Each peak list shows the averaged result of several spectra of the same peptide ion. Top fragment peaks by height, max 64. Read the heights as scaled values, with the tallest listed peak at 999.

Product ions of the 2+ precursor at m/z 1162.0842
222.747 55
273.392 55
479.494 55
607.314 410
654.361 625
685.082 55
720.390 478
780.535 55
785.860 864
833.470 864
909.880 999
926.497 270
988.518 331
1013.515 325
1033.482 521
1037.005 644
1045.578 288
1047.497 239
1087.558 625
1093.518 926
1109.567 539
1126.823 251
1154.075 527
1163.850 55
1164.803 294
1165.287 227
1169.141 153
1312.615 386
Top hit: HLEVQLLC(cam)DQYGNVAALHSR
Certainty: very likely
Lower-ranked matches: none in contention
Molecular formula: C100H159N31O31S | Calculated monoisotopic mass: 2322.1539 Da | Explained intensity: 52% | Bonds covered: 8 of 19 | Residues the ladder does not order: E3-Q5, C8-Q10, Y11-N13, A15-R20
Ion assignments:
222.747 55 unassigned
273.392 55 unassigned
479.494 55 unassigned
607.314 410 b5
654.361 625 y6
685.082 55 unassigned
720.390 478 b6
780.535 55 unassigned
785.860 864 b13++
833.470 864 b7
909.880 999 unassigned
926.497 270 unassigned
988.518 331 unassigned
1013.515 325 unassigned
1033.482 521 unassigned
1037.005 644 y18++
1045.578 288 unassigned
1047.497 239 unassigned
1087.558 625 y10
1093.518 926 y19++
1109.567 539 unassigned
1126.823 251 unassigned
1154.075 527 unassigned
1163.850 55 unassigned
1164.803 294 unassigned
1165.287 227 unassigned
1169.141 153 unassigned
1312.615 386 y12-H2O

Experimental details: Taxonomy: Zea mays. Fragmentation mode: CID.